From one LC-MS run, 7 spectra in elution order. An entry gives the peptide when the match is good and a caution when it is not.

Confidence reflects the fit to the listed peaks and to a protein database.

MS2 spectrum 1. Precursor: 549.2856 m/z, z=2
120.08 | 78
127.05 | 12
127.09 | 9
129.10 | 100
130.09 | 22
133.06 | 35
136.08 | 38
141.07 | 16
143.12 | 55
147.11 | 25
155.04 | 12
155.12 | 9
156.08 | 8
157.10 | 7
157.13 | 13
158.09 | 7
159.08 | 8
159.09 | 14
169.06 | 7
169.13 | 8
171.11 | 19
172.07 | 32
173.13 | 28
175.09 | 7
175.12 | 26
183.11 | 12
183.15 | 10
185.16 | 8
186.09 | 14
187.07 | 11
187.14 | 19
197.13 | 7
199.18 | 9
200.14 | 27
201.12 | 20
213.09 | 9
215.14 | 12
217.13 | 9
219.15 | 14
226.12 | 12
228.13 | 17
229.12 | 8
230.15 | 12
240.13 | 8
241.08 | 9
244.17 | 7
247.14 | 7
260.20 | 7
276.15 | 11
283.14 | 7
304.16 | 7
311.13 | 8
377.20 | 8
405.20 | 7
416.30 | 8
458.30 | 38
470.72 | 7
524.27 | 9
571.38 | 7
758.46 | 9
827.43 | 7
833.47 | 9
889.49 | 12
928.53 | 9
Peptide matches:
1. GNVGFVFTKE	medium, 75%
2. anything else	very low, 25%
Fragment matches: 276.15 [y2], 377.20 [y3], 524.27 [y4], 827.43 [y7], 172.07 [b2], 155.04 [b2-NH3], 311.13 [b4-NH3], 120.08 [Imm-F]

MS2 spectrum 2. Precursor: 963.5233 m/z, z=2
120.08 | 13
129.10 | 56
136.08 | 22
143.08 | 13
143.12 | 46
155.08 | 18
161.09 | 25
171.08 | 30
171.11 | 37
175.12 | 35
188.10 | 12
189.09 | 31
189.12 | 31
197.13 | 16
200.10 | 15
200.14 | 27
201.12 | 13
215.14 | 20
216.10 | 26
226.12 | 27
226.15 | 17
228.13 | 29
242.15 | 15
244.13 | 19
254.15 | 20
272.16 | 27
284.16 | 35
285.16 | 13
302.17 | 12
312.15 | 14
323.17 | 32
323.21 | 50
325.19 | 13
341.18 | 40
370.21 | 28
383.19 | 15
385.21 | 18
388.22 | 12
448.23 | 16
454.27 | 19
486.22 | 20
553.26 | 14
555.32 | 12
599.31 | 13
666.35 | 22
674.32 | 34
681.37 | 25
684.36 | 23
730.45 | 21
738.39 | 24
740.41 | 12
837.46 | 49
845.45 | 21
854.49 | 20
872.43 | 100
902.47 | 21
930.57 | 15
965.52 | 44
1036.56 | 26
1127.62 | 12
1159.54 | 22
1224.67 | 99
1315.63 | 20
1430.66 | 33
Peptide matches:
1. GLTSLTEPPKGPGFGVQAGL	fairly high, 90%
Modifications: none; Formula: C87H140N22O27; Calculated monoisotopic mass: 1925.0258 Da; Mass error: +3.2 ppm; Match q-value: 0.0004; Order taken from the database: G1-L2, S4-E7, P9-K10, P12-A18, G19-L20
Fragment matches: 189.12 [y2], 845.45 [y9], 902.47 [y10], 1127.62 [y12], 1224.67 [y13], 171.11 [b2], 272.16 [b3], 242.15 [y3-H2O], 370.21 [y4-H2O], 254.15 [b3-H2O], 341.18 [b4-H2O], 454.27 [b5-H2O], 684.36 [b7-H2O], 143.12 [a2], 284.16 [LTS-H2O internal], 285.16 [GVQ internal], 302.17 [LTS internal], 323.21 [PPK internal], 120.08 [Imm-F]

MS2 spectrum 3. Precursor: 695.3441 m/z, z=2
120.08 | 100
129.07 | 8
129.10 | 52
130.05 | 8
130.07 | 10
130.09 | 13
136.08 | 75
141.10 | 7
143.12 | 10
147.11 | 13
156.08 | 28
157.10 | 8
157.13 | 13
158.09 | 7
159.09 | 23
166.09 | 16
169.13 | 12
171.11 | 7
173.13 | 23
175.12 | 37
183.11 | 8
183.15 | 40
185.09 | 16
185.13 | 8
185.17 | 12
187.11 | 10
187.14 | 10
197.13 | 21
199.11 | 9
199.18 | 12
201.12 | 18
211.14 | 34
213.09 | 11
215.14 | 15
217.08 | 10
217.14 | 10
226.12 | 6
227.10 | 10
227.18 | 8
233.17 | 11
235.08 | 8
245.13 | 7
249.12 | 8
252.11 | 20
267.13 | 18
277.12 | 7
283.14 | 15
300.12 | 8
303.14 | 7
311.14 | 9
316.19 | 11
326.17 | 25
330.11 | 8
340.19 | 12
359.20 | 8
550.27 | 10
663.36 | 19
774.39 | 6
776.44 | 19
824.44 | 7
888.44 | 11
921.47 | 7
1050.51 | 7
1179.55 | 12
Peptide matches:
1. NHQGLLLMDTTF	fairly high, 90%
Modifications: none; Formula: C61H96N16O19S; Calculated monoisotopic mass: 1388.6758 Da; Mass error: -1.6 ppm; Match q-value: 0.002; Order taken from the database: N1-H2, Q3-L5, M8-T10
Fragment matches: 166.09 [y1], 267.13 [y2], 252.11 [b2], 550.27 [b5], 663.36 [b6], 776.44 [b7], 249.12 [y2-H2O], 235.08 [b2-NH3], 120.08 [Imm-F]

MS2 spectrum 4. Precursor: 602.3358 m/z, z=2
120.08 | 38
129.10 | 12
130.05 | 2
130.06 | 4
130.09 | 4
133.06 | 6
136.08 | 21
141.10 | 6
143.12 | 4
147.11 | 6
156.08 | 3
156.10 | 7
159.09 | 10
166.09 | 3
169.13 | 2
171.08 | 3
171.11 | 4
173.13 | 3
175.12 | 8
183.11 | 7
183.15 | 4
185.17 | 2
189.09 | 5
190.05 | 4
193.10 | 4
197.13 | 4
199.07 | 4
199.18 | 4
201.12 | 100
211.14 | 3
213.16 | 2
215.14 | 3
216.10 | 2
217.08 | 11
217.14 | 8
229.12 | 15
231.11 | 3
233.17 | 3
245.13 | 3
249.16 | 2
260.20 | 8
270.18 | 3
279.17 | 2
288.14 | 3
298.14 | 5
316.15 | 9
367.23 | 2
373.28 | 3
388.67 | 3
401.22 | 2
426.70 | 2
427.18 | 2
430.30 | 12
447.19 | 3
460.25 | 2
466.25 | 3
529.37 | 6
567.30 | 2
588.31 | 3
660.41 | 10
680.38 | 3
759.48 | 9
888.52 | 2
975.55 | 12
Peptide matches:
1. DISEVMVGILK	high, 99%
Modifications: none; Formula: C53H94N12O17S; Calculated monoisotopic mass: 1202.6581 Da; Mass error: -0.8 ppm; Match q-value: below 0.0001; Order taken from the database: D1-I2
Fragment matches: 147.11 [y1], 260.20 [y2], 373.28 [y3], 430.30 [y4], 529.37 [y5], 660.41 [y6], 759.48 [y7], 888.52 [y8], 975.55 [y9], 229.12 [b2], 316.15 [b3], 129.10 [y1-H2O], 130.09 [y1-NH3], 298.14 [b3-H2O], 427.18 [b4-H2O], 201.12 [a2], 143.12 [GI-CO internal], 171.11 [GI internal], 189.09 [SE-CO internal], 199.07 [SE-H2O internal], 217.08 [SE internal], 231.11 [VM internal], 270.18 [VGI internal], 288.14 [MVG internal], 401.22 [MVGI internal], 447.19 [SEVM internal]

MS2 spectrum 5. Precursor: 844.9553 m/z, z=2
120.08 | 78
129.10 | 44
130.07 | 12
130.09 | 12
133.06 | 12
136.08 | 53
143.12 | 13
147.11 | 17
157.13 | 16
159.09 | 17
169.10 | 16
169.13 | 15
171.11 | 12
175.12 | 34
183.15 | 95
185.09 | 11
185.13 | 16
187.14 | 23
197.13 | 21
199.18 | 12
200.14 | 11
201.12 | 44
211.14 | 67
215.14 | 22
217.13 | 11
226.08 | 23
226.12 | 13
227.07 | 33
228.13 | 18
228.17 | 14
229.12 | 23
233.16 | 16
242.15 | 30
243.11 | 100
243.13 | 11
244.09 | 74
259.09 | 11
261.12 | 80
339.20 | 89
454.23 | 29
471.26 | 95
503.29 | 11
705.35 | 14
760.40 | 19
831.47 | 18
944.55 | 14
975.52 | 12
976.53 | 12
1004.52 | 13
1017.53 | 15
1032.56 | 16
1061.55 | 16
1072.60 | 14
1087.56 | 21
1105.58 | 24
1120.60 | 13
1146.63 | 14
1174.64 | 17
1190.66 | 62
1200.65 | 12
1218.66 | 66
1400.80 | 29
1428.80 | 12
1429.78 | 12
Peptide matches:
1. LFLDRDLMTLPIQN	high, 99%
Modifications: none; Formula: C76H125N19O22S; Calculated monoisotopic mass: 1687.8967 Da; Mass error: -0.4 ppm; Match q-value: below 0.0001; Order taken from the database: L1-D4, R5-D6, L7-M8, P11-I12
Fragment matches: 133.06 [y1], 261.12 [y2], 471.26 [y4], 1200.65 [y10], 760.40 [b6], 1004.52 [b8], 1105.58 [b9], 1218.66 [b10], 1428.80 [b12], 243.11 [y2-H2O], 244.09 [y2-NH3], 454.23 [y4-NH3], 1087.56 [b9-H2O], 233.16 [a2], 976.53 [a8], 1190.66 [a10], 1400.80 [a12], 339.20 [PIQ internal], 120.08 [Imm-F]

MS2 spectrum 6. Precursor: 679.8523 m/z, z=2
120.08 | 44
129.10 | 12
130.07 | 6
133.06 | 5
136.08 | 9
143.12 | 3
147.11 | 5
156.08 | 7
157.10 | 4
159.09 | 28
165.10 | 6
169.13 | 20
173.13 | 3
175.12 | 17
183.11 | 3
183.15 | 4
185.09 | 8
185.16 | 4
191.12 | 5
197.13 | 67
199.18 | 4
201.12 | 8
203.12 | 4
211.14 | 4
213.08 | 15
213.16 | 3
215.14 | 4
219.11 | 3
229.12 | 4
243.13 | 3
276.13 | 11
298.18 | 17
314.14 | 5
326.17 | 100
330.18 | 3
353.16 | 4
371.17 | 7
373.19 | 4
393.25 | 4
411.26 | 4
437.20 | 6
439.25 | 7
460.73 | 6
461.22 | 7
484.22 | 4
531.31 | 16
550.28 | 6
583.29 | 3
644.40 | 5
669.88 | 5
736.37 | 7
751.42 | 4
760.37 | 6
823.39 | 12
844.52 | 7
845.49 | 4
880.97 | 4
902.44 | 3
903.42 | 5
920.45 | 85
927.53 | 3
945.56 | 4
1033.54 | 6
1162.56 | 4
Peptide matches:
1. [+26.0157]-LGELPSWIMMR	fairly high, 85%
2. anything else	very low, 15%
Modifications: an acetaldehyde adduct on the N-terminus; Calculated monoisotopic mass: 1357.6886 Da; Mass error: +1.0 ppm; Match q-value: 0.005; Order taken from the database: L1-G2
Fragment matches: 175.12 [y1], 437.20 [y3], 550.28 [y4], 736.37 [y5], 823.39 [y6], 920.45 [y7], 460.73 [y7²⁺], 1033.54 [y8], 197.13 [b2], 326.17 [b3], 439.25 [b4], 902.44 [y7-H2O], 903.42 [y7-NH3], 169.13 [a2], 298.18 [a3], 411.26 [a4], 157.10 [PS-CO internal], 183.15 [LP-CO internal], 185.09 [PS internal], 211.14 [LP internal], 215.14 [EL-CO internal], 243.13 [EL internal], 353.16 [PSW-H2O internal], 371.17 [PSW internal], 159.09 [Imm-W]

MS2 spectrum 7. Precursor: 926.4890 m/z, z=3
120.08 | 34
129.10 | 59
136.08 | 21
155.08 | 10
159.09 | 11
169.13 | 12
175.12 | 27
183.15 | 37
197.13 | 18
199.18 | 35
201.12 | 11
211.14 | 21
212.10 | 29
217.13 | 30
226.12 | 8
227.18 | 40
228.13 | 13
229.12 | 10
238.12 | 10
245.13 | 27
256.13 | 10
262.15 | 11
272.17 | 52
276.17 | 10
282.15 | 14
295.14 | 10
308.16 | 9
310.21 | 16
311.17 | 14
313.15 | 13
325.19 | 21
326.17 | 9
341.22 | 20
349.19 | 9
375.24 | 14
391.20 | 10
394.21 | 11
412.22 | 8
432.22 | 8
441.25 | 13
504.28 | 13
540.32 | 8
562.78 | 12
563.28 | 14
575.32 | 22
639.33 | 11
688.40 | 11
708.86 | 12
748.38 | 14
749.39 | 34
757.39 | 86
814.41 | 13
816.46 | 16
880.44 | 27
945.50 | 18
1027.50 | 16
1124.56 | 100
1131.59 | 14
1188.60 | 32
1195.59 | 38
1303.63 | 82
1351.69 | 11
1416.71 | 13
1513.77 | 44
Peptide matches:
1. FKPTTPVIMVGPGTGVAPFMGFIQER	fairly high, 90%
Modifications: none; Formula: C129H201N31O33S2; Calculated monoisotopic mass: 2776.4445 Da; Mass error: +0.3 ppm; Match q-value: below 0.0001; Order taken from the database: F1-K2, P3-T5, P6-T14, G15-V16, G21-I23, Q24-E25
Fragment matches: 175.12 [y1], 432.22 [y3], 749.39 [y6], 880.44 [y7], 1027.50 [y8], 1124.56 [y9], 562.78 [y9²⁺], 1195.59 [y10], 1351.69 [y12], 276.17 [b2], 575.32 [b5], 639.33 [y11-NH3²⁺], 212.10 [GPG internal], 228.13 [GVA internal], 238.12 [PGT-H2O internal], 256.13 [PGT internal], 310.21 [PVI internal], 311.17 [VGPG internal], 313.15 [GPGT internal], 325.19 [GVAP internal], 412.22 [PGTGV internal], 441.25 [PVIM internal], 540.32 [PVIMV internal], 120.08 [Imm-F], 563.28 [y9²⁺ M+1]

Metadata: The sample material stems from Mus musculus. Sample conditions: material: kidney mitochondrial membranes; genotype: wild type; health: healthy; time: age 4-5 weeks. Peptides were generated by digestion with trypsin. Acquisition: HCD on Q Exactive HF.